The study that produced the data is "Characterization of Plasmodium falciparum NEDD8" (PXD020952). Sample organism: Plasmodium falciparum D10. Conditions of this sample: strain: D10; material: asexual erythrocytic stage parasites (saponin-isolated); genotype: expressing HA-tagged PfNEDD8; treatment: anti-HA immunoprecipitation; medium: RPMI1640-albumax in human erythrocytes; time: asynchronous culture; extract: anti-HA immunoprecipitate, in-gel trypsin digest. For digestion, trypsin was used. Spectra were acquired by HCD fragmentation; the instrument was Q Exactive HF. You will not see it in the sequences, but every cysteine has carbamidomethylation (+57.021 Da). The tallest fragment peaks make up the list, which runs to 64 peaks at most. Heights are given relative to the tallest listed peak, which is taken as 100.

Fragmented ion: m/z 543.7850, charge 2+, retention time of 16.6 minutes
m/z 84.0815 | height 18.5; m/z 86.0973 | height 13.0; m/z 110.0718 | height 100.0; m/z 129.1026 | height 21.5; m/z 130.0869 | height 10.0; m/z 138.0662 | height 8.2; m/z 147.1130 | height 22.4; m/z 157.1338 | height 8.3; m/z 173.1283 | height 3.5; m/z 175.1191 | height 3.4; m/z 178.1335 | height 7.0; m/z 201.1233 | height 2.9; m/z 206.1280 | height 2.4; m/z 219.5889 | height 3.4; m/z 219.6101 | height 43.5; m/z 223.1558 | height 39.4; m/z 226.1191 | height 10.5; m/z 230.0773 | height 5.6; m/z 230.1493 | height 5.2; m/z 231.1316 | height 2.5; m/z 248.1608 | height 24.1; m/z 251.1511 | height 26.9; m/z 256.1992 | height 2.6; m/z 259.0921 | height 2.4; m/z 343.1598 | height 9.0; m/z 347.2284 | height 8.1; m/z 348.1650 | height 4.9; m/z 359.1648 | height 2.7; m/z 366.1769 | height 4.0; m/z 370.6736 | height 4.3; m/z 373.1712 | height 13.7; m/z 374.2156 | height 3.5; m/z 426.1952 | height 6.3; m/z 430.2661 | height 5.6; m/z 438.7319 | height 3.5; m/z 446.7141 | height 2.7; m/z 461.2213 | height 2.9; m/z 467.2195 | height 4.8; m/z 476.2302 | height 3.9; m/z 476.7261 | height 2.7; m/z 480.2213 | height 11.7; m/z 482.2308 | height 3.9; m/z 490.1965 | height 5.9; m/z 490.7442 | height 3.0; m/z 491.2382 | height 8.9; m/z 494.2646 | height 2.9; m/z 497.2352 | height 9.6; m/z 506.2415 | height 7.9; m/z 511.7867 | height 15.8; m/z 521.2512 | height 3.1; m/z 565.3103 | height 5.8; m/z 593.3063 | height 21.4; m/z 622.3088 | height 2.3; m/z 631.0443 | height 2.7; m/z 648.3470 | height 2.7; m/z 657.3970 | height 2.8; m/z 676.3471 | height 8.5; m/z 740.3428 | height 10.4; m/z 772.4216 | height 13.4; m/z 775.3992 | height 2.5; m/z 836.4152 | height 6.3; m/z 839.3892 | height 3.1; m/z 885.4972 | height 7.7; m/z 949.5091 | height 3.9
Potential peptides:
#1 HLDNLM(ox)VTK | confident
Calculated monoisotopic mass: 1085.5539 Da; Error: +1.4 ppm; Matched intensity: 69%; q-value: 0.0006; From protein: phosphatidylinositol 3-kinase (PF3D7_0515300, Q8I3V5); Position in protein: 1992-2000; Observed mass: 1085.555 Da
Peak identities:
* 110.0718 = imm H
* 223.1558 = a2
* 251.1511 = b2
* 248.1608 = y2
* 147.1130 = y1
* 129.1026 = y1-H2O
* 593.3063 = b5
* 84.0815 = imm K-NH3
* 511.7867 = precursor-CH4SO++
* 772.4216 = y7-CH4SO
* 86.0973 = imm L/I
* 480.2213 = b4
* 740.3428 = b6
* 130.0869 = y1-NH3
* 343.1598 = internal LDN
* 676.3471 = b6-CH4SO
* 347.2284 = y3
* 836.4152 = y7
* 490.1965 = internal DNLM(ox)
* 565.3103 = a5
* 230.0773 = internal DN
* 430.2661 = y4-CH4SO
* 230.1493 = y2-H2O
* 348.1650 = b3-H2O
* 370.6736 = b6++
* 366.1769 = b3
* 949.5091 = y8
* 173.1283 = internal VT-CO
* 494.2646 = y4
* 201.1233 = internal VT
* 657.3970 = y6-CH4SO
* 231.1316 = y2-NH3